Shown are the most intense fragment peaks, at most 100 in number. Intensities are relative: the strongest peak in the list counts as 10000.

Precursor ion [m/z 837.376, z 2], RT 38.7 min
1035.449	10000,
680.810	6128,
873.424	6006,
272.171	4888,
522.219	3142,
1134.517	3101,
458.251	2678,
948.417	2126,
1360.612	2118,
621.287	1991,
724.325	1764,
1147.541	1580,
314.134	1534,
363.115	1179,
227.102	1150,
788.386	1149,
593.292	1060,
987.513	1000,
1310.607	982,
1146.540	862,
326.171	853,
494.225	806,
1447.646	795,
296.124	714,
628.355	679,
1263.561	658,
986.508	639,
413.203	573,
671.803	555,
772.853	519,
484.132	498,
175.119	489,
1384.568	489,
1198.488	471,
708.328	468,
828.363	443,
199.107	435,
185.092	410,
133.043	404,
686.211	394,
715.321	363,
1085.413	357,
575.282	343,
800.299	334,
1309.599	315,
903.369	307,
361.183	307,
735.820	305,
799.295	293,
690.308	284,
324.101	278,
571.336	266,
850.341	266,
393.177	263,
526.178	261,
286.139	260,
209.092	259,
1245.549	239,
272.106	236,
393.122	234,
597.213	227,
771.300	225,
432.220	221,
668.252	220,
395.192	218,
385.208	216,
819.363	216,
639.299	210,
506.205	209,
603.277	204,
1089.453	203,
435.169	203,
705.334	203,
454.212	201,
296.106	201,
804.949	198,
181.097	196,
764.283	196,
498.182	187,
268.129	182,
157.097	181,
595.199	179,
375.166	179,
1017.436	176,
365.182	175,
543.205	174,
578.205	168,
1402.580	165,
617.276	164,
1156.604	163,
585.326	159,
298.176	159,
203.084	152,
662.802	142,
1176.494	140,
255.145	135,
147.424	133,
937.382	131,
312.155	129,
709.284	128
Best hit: EPSPEVSC[+57.0215]C[+57.0215]GLWPR [99%]
Matched intensity: 67%
Bond coverage: 13 of 13
Order not fixed by the main ion series: none
Explained peaks: 1035.45 is y8, 680.81 is y11^2+, 272.17 is y2, 522.22 is b5-H2O, 1134.52 is y9, 458.25 is y3, 948.42 is y7, 1360.61 is y11, 621.29 is b6-H2O, 724.33 is y12^2+, 314.13 is b3, 227.10 is b2, 788.39 is y6, 326.17 is internal-PEV, 1447.65 is y12, 296.12 is b3-H2O, 628.36 is y5, 1263.56 is y10, 413.20 is internal-SPEV, 671.80 is y11-H2O^2+, 772.85 is y13^2+, 175.12 is y1, 1384.57 is b12-H2O, 1198.49 is b11-H2O, 828.36 is parent-H2O^2+, 199.11 is a2, 185.09 is internal-PS, 133.04 is Imm-C(cam), 715.32 is y12-H2O^2+, 571.34 is y4, 393.18 is b4-H2O, 286.14 is a3, 209.09 is b2-H2O, 1245.55 is y10-H2O, 639.30 is b6, 157.10 is internal-PS-CO, 1017.44 is y8-H2O, 1402.58 is b12, 255.15 is y2-NH3

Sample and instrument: Sample details: run type: standard. Fragmented using HCD. No biological sample was used; the peptides were synthesised.